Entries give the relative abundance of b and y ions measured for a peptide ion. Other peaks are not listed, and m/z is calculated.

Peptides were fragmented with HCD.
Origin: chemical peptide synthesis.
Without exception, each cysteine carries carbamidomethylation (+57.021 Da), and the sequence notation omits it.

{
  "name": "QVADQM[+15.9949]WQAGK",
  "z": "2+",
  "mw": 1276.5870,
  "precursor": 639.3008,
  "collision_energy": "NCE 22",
  "peakList": [[147.1128, 88, "y1"], [204.1343, 470, "y2"], [228.1343, 438, "b2"], [275.1714, 575, "y3"], [299.1714, 104, "b3"], [403.2299, 269, "y4"], [414.1983, 85, "b4"], [432.7053, 123, "y7^2+"], [490.2187, 223, "y8^2+"], [525.7373, 383, "y9^2+"], [542.2569, 29, "b5"], [575.2715, 59, "y10^2+"], [589.3093, 339, "y5"], [689.2923, 36, "b6"], [736.3447, 299, "y6"], [864.4033, 231, "y7"], [875.3716, 51, "b7"], [979.4302, 300, "y8"], [1003.4302, 63, "b8"], [1050.4673, 999, "y9"], [1074.4673, 54, "b9"], [1131.4888, 21, "b10"], [1149.5358, 31, "y10"]]
}

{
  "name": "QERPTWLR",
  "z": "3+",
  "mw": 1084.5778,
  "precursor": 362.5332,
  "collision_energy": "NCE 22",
  "peakList": [[144.6051, 17, "y2^2+"], [175.1190, 188, "y1"], [237.6448, 84, "y3^2+"], [258.1085, 5, "b2"], [288.2030, 999, "y2"], [306.6586, 4, "b5^2+"], [336.6950, 78, "y5^2+"], [399.6983, 3, "b6^2+"], [414.2096, 16, "b3"], [414.7456, 276, "y6^2+"], [456.2403, 24, "b7^2+"], [474.2823, 836, "y3"], [479.2669, 413, "y7^2+"], [511.2623, 14, "b4"], [575.3300, 205, "y4"], [612.3100, 33, "b5"], [672.3828, 67, "y5"]]
}

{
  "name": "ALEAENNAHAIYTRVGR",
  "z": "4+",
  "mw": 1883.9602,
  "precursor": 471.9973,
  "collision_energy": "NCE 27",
  "peakList": [[175.1190, 25, "y1"], [185.1284, 485, "b2"], [232.1404, 3, "y2"], [294.6824, 5, "y5^2+"], [314.1711, 50, "b3"], [331.2088, 7, "y3"], [358.2052, 24, "y9^3+"], [376.2141, 55, "y6^2+"], [381.8842, 17, "y10^3+"], [385.2082, 10, "b4"], [419.8985, 40, "y11^3+"], [432.7561, 53, "y7^2+"], [457.9128, 228, "y12^3+"], [468.2747, 170, "y8^2+"], [500.9271, 364, "y13^3+"], [514.2507, 3, "b5"], [518.9268, 127, "b14^3+"], [524.6061, 999, "y14^3+"], [536.8041, 329, "y9^2+"], [567.6203, 801, "y15^3+"], [570.9568, 9, "b16^3+"], [572.3227, 299, "y10^2+"], [605.3150, 41, "y16^3+"], [629.3442, 180, "y11^2+"], [686.3657, 333, "y12^2+"], [750.8870, 292, "y13^2+"], [777.8866, 9, "b14^2+"], [786.4055, 75, "y14^2+"], [850.9268, 14, "y15^2+"], [855.9315, 3, "b16^2+"], [864.5050, 4, "y7"]]
}

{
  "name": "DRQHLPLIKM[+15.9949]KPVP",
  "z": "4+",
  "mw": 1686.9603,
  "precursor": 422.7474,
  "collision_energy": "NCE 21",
  "peakList": [[116.0706, 564, "y1"], [269.1300, 199, "b4^2+"], [294.1647, 8, "y5^2+"], [325.6721, 568, "b5^2+"], [346.8842, 46, "y9^3+"], [374.1985, 29, "b6^2+"], [384.5789, 36, "y10^3+"], [400.1939, 13, "b3"], [414.7542, 8, "y7^2+"], [416.9009, 10, "b10^3+"], [430.7405, 112, "b7^2+"], [459.5992, 14, "b11^3+"], [471.2963, 9, "y8^2+"], [487.2825, 54, "b8^2+"], [491.9501, 16, "b12^3+"], [519.8226, 620, "y9^2+"], [524.9730, 999, "b13^3+"], [537.2528, 407, "b4"], [551.3300, 11, "b9^2+"], [576.3647, 42, "y10^2+"], [587.3221, 23, "y5"], [650.3369, 190, "b5"], [688.8952, 12, "b11^2+"], [715.4171, 14, "y6"], [828.5012, 11, "y7"]]
}

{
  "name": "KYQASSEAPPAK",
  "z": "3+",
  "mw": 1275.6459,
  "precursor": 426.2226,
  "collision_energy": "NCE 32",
  "peakList": [[147.1128, 120, "y1"], [206.6314, 233, "y4^2+"], [210.6157, 17, "b3^2+"], [218.1499, 86, "y2"], [242.1499, 31, "y5^2+"], [246.1343, 7, "b4^2+"], [289.6503, 11, "b5^2+"], [292.1656, 37, "b2"], [315.2027, 479, "y3"], [412.2554, 999, "y4"], [420.2242, 151, "b3"], [483.2926, 280, "y5"], [491.2613, 153, "b4"], [578.2933, 64, "b5"], [612.3351, 58, "y6"], [665.3253, 61, "b6"], [699.3672, 85, "y7"], [786.3992, 10, "y8"], [794.3679, 114, "b7"], [865.4050, 15, "b8"]]
}

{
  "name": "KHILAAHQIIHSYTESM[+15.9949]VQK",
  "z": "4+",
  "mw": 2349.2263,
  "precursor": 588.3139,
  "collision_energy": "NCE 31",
  "peakList": [[147.1128, 634, "y1"], [266.1612, 135, "b2"], [275.1714, 298, "y2"], [282.1868, 131, "b5^2+"], [386.2348, 292, "b7^2+"], [419.7024, 122, "y7^2+"], [421.5875, 316, "b11^3+"], [450.2641, 205, "b8^2+"], [450.5982, 287, "b12^3+"], [501.2340, 115, "y8^2+"], [506.8062, 211, "b9^2+"], [521.2752, 135, "y4"], [563.3482, 311, "b10^2+"], [572.9506, 132, "y14^3+"], [608.3073, 271, "y5"], [610.6601, 150, "b16^3+"], [613.2795, 261, "y10^2+"], [620.3087, 216, "y16^3+"], [631.8777, 209, "b11^2+"], [658.0034, 264, "y17^3+"], [675.3937, 225, "b12^2+"], [695.6981, 413, "y18^3+"], [726.3636, 204, "y12^2+"], [735.3809, 264, "b19^3+"], [737.3498, 509, "y6"], [741.3844, 999, "y19^3+"], [790.3929, 250, "y13^2+"], [838.3975, 926, "y7"], [858.9223, 159, "y14^2+"], [929.9595, 187, "y16^2+"], [986.5015, 234, "y17^2+"], [1001.4608, 235, "y8"], [1088.4928, 224, "y9"], [1225.5518, 121, "y10"]]
}

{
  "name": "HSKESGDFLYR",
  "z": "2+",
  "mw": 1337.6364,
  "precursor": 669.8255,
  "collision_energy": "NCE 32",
  "peakList": [[175.1190, 205, "y1"], [225.0982, 999, "b2"], [338.1823, 41, "y2"], [353.1932, 59, "b3"], [451.2664, 36, "y3"], [482.2358, 53, "b4"], [501.2380, 11, "b9^2+"], [557.7800, 100, "y9^2+"], [569.2678, 35, "b5"], [582.7697, 14, "b10^2+"], [598.3348, 557, "y4"], [601.2960, 232, "y10^2+"], [626.2892, 12, "b6"], [713.3617, 36, "y5"], [741.3162, 86, "b7"], [770.3832, 154, "y6"], [857.4152, 566, "y7"], [888.3846, 17, "b8"], [986.4578, 791, "y8"], [1001.4687, 38, "b9"], [1114.5527, 915, "y9"], [1164.5320, 26, "b10"], [1201.5848, 850, "y10"]]
}

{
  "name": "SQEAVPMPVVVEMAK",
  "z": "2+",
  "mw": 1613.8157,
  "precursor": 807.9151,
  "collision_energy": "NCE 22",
  "peakList": [[216.0979, 73, "b2"], [345.1405, 52, "b3"], [416.1776, 198, "b4"], [478.2330, 4, "y4"], [515.2460, 377, "b5"], [550.7958, 13, "y10^2+"], [577.3014, 5, "y5"], [600.3300, 4, "y11^2+"], [612.2988, 3, "b6"], [743.3392, 4, "b7"], [872.4910, 25, "y8"], [1003.5315, 11, "y9"], [1100.5842, 999, "y10"], [1199.6527, 67, "y11"], [1270.6898, 38, "y12"], [1399.7324, 25, "y13"]]
}